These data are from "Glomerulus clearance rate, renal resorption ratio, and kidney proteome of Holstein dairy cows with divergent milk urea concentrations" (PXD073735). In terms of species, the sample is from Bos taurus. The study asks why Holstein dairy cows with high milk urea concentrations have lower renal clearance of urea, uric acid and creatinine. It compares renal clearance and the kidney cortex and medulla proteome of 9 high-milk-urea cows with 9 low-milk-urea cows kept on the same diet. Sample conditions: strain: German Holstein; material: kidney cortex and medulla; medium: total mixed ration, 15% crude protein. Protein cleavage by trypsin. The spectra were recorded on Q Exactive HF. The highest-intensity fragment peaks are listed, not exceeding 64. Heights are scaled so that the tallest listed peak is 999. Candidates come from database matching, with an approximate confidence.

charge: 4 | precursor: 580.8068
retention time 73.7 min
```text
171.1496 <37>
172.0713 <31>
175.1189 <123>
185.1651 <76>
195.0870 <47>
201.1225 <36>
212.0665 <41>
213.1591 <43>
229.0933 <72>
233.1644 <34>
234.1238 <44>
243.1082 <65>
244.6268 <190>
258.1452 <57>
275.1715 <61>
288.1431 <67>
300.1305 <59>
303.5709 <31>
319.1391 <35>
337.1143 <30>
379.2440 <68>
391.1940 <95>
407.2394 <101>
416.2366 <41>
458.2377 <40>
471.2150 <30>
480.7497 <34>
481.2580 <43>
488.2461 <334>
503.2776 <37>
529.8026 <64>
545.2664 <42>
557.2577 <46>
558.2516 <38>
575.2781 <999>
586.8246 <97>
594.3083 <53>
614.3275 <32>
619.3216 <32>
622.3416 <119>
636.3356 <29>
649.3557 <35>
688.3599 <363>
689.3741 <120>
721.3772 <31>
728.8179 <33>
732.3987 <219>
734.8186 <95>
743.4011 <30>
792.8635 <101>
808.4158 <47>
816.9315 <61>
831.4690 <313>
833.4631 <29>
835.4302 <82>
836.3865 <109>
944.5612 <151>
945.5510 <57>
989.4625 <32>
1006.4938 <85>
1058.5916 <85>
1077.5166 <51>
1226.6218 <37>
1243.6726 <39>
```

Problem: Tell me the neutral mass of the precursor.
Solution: Neutral mass = 4 × (m/z − 1.00728) = 2319.198 Da.

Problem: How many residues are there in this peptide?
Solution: Its length is 22 residues.

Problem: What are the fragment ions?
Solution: 575.2781 y_5 | 688.3599 y_6 | 488.2461 y_4 | 831.4690 b_8 | 732.3987 b_7 | 244.6268 y_4^2 | 944.5612 b_9 | 175.1189 y_1 | 622.3416 b_12^2 | 407.2394 b_4 | 586.8246 b_11^2 | 391.1940 y_3 | 1058.5916 b_10 | 1006.4938 y_9 | 835.4302 y_7 | 185.1651 a_2 | 229.0933 int(NN) | 379.2440 a_4 | 288.1431 y_5^2 | 243.1082 int(AGN) | 529.8026 b_10^2 | 816.9315 b_16^2 | 300.1305 int(NNA) | 1077.5166 y_10 | 808.4158 b_16-NH3^2 | 195.0870 int(GH) | 213.1591 b_2 | 416.2366 b_8^2 | 1243.6726 b_12 | 558.2516 y_5-NH3 | 201.1225 int(IS) | 319.1391 int(GNF) | 649.3557 b_13-NH3^2 | 989.4625 y_9-NH3 | 619.3216 b_6 | 172.0713 int(GN) | 471.2150 y_4-NH3 | 743.4011 b_15^2

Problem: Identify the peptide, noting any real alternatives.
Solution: VIGHPDIVINNAAGNFISPSER
Reliability: secure, 99%
Other candidates: none

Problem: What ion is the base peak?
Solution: The peak at m/z 575.2781 is the ion y_5, which here means the last 5 residues (SPSER), charge 1+.

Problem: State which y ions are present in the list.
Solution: y1, y3, y4, y5, y6, y7, y9 and y10.

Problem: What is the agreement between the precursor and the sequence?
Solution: m/z (calc) = 580.8066; error = +0.4 ppm.

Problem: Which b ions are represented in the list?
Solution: b2, b4, b6, b7, b8, b9, b10, b11, b12, b15 and b16.